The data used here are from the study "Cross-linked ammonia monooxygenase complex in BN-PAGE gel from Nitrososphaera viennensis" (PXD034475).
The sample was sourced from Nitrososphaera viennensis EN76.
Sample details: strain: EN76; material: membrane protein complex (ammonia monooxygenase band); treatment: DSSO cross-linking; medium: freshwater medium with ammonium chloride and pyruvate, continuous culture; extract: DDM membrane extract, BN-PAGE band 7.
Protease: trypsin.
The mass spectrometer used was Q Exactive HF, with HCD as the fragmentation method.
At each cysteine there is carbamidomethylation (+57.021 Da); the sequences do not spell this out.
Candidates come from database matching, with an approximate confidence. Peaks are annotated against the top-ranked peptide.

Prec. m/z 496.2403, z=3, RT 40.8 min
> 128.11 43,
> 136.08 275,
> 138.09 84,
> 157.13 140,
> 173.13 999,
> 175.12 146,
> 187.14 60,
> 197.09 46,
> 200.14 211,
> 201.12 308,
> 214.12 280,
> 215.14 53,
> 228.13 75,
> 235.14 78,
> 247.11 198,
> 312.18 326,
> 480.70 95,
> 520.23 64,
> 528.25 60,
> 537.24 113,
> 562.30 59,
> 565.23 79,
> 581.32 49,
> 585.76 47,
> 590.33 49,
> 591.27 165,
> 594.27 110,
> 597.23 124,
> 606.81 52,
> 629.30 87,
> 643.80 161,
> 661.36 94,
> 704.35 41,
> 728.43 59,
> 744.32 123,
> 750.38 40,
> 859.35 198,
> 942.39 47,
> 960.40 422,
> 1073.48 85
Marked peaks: 175.12 -> y1 +R | 312.18 -> y2 +H | 528.25 -> y4 +TD | 629.30 -> y5 +T | 744.32 -> y6 +D | 859.35 -> y7 +D | 960.40 -> y8 +T | 480.70 -> y8 2+ | 1073.48 -> y9 +I | 537.24 -> y9 2+ | 594.27 -> y10 2+ +N | 643.80 -> y11 2+ +V | 201.12 -> b2 +SI | 942.39 -> y8-H2O | 585.76 -> y10-NH3 2+ | 173.13 -> a2 | 187.14 -> IT-CO internal | 200.14 -> NI-CO internal | 214.12 -> VN internal | 215.14 -> IT internal | 228.13 -> NI internal
Match: SIVNITDDTTDHR, secure
PTMs: none; Theoretical neutral mass: 1485.7059 Da; Error: -4.6 ppm; Share of listed intensity explained: 70%; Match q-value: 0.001; Protein match: Uncharacterized protein (NVIE_015150, A0A060HKG3); Residues: 510-522; Measured neutral mass: 1485.699 Da; Termini: one end was not made by the enzyme